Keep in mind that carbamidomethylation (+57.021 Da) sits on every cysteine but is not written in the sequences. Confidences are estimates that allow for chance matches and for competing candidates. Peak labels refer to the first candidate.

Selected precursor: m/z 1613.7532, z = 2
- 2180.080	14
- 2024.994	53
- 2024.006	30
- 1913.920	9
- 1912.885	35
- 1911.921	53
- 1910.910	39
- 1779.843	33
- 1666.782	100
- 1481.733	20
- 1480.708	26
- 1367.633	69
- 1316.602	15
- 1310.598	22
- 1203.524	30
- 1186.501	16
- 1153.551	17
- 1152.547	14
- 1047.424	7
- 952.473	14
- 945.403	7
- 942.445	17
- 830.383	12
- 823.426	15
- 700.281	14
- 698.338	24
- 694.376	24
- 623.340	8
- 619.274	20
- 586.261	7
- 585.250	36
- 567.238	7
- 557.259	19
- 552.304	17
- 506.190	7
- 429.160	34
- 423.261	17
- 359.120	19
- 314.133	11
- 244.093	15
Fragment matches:
mz,ion
423.261,y3 +YIK
552.304,y4 +E
623.340,y5 +A
694.376,y6 +A
823.426,y7 +E
952.473,y8 +E
1152.547,y10 +AE
1310.598,y12 +GT
1367.633,y13 +G
1480.708,y14 +I
1666.782,y16 +GE
1779.843,y17 +I
1910.910,y18 +M
2024.006,y19 +I
2180.080,y21 +GV
619.274,b5
1047.424,b9
1203.524,b11 +GV
1316.602,b12 +I
1186.501,b11-NH3
244.093,int. NE
314.133,int. PDT
359.120,int. NED
429.160,int. DPDT
506.190,int. FNED
585.250,int. PDTDGV
1153.551,y10 isotope
1911.921,y18 isotope
2024.994,y19 isotope
Possible sequences:
1. LFNEDPDTDGVIMIGEIGGTAEEEAAEYIK, probability 0.99
Modifications: none
Calculated mass: 3225.4911 Da
Intensity explained: 82%
Bond coverage: 16 of 29
Organism: Bdellovibrio bacteriovorus

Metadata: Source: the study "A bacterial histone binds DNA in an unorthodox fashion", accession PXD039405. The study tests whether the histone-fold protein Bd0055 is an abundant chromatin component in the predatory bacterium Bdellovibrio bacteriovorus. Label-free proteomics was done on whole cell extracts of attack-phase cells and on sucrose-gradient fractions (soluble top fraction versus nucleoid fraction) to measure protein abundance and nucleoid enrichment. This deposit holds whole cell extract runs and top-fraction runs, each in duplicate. Digested with trypsin. Tandem mass spectra were obtained by HCD.